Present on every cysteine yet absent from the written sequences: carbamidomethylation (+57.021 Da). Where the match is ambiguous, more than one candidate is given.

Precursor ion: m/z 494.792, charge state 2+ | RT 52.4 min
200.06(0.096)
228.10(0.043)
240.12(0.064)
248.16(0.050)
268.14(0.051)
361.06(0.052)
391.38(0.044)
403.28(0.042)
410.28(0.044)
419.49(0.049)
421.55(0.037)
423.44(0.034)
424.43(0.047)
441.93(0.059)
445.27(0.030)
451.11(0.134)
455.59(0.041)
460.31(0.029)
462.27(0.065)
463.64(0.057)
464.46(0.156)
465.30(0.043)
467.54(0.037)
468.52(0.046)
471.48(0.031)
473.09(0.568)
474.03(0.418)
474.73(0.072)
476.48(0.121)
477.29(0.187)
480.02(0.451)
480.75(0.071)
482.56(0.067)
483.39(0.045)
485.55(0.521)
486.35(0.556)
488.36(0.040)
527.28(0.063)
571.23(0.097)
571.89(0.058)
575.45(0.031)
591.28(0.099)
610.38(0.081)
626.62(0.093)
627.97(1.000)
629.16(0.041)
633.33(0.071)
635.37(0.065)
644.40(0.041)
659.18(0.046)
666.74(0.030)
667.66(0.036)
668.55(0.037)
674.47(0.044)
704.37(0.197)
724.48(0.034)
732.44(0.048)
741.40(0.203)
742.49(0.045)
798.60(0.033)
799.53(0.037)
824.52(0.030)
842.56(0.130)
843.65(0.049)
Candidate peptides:
  (+43.01)-RDVITLTK (more likely than not, 65%)
Neutral mass: 987.569 Da
Assigned peaks: 200.06 b1, 248.16 y2, 445.27 y4-NH3, 462.27 y4, 485.55 precursor-H2O 2+, 527.28 b4, 575.45 y5, 610.38 b5-H2O, 674.47 y6, 741.40 b6, 742.49 b6 M+1, 824.52 b7-H2O, 842.56 b7, 843.65 b7 M+1

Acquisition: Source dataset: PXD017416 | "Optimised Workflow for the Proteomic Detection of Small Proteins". The biological material was derived from Bacillus subtilis subsp. subtilis str. 168. The sample: strain: 168 trp+; material: cells; extract: Lys-C digest; method: LTQ Orbitrap Elite, CID. Note that fragmentation was by CID. Fragment m/z values are accurate only to about 0.5.